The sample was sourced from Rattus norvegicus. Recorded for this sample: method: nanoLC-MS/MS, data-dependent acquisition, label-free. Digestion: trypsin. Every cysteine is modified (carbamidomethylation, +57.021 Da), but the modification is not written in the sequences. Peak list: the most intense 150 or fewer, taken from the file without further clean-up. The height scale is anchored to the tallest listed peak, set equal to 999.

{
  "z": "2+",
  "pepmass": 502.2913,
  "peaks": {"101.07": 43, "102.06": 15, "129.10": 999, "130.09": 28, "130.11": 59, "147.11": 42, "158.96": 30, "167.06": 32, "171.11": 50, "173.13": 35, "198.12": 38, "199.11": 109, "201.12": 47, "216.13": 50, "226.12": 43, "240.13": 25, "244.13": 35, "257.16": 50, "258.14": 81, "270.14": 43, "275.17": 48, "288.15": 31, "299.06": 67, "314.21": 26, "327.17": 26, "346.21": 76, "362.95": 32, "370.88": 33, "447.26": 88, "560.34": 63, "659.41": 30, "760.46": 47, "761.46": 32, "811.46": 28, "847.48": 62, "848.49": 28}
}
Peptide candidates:
1) KESVVSINK [probable]
Monoisotopic mass: 1002.5710 Da; Backbone bonds with an ion: 4 of 8; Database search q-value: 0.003; Termini: one end was not made by the enzyme
Peak assignments: [(102.06, "imm E"), (129.10, "y1-H2O"), (130.09, "y1-NH3"), (130.11, "y1-H2O M+1"), (147.11, "y1"), (240.13, "b2-H2O"), (244.13, "y2-NH3"), (258.14, "b2"), (327.17, "b3-H2O"), (560.34, "y5"), (659.41, "y6")]